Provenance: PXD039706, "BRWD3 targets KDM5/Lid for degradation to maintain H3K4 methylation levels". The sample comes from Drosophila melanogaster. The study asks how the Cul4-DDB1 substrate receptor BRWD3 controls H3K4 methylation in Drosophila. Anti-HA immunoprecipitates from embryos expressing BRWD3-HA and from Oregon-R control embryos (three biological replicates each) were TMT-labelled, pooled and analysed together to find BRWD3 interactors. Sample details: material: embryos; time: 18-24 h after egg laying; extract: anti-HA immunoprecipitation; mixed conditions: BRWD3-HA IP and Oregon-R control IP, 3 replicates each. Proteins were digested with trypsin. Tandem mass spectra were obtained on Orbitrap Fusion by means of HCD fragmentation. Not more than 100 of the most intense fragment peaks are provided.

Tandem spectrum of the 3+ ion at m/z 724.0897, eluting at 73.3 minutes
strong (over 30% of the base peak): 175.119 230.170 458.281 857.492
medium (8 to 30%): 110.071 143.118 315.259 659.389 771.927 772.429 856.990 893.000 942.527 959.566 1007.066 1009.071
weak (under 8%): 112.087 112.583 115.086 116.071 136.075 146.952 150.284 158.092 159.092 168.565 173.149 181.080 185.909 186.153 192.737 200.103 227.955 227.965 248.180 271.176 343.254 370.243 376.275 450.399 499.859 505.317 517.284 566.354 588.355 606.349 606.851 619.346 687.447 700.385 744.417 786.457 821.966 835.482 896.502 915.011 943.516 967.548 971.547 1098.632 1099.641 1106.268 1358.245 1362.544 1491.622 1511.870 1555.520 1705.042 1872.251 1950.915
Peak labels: 175.119 y1 +R; 959.566 y9; 343.254 b1 +(tmt)-I; 458.281 b2 +D; 606.349 b9++; 771.927 b12++ +PYA; 158.092 y1-NH3; 271.176 y2-NH3; 370.243 y3-NH3; 1098.632 y10-NH3; 1511.870 y14-NH3; 315.259 a1; 112.087 imm. R-NH3; 136.075 imm. Y; 230.170 tag ion; 606.851 b9++ isotope; 772.429 b12++ isotope
Proposed peptides:
1. (tmt)-IDPSTAQIRPYAVAAVLR (0.90)
Modifications: a TMT 6/10/11-plex tag on the N-terminus
Matched intensity: 35%
Protein match: Phenylalanine--tRNA ligase beta subunit (beta-PheRS, Q9VCA5)
Residues: 110-127
Organism: Drosophila melanogaster
Observed mass: 2169.247 Da
Order taken from the database: P3-R9, P10-A12, V13-L17